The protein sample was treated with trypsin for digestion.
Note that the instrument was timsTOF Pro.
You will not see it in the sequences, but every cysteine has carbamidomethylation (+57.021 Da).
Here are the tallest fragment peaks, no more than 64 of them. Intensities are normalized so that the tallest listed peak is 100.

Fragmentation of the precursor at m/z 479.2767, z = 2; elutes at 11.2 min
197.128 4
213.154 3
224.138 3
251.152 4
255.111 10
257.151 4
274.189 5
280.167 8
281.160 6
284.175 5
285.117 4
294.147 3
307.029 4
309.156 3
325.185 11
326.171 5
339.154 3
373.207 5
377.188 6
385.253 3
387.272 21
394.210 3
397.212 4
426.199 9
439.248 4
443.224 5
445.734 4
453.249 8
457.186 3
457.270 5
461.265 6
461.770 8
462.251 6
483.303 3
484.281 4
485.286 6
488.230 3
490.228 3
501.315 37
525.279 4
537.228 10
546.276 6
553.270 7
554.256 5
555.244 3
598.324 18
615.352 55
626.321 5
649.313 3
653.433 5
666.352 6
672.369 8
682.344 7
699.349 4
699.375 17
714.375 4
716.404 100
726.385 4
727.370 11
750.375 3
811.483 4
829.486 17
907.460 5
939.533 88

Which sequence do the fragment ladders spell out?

Precursor neutral mass is 956.539 Da (m/z 479.2767, charge state 2+).

y ladder (C-terminus first), start = water + proton (19.018):
y2 274.189: +255.171 = possibly R + V
y3 387.272: +113.083 = L/I
y4 501.315: +114.043 = N
y5 615.352: +114.037 = N
y6 716.404: +101.052 = T
y7 829.486: +113.082 = L/I
Last y ion to whole peptide (MH+): 128.06 = Q

Sequence with mass gaps: QLTNNL[255.171 Da]. L is written for L/I.

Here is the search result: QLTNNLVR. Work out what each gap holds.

VR accounts for the 255.171 gap (calc. 255.170).
Peptide mass: 956.540 Da (calculated).

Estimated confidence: 0.99
Peak annotations:
- 716.404: y6
- 615.352: y5
- 501.315: y4
- 387.272: y3
- 598.324: y5-NH3
- 829.486: y7
- 699.375: y6-NH3
- 325.185: b3-H2O
- 553.270: b5-H2O
- 666.352: b6-H2O
- 326.171: b3-NH3
- 274.189: y2
- 443.224: int LTNN
- 554.256: b5-NH3
- 484.281: y4-NH3
- 811.483: y7-H2O
- 224.138: b2-H2O
- 483.303: y4-H2O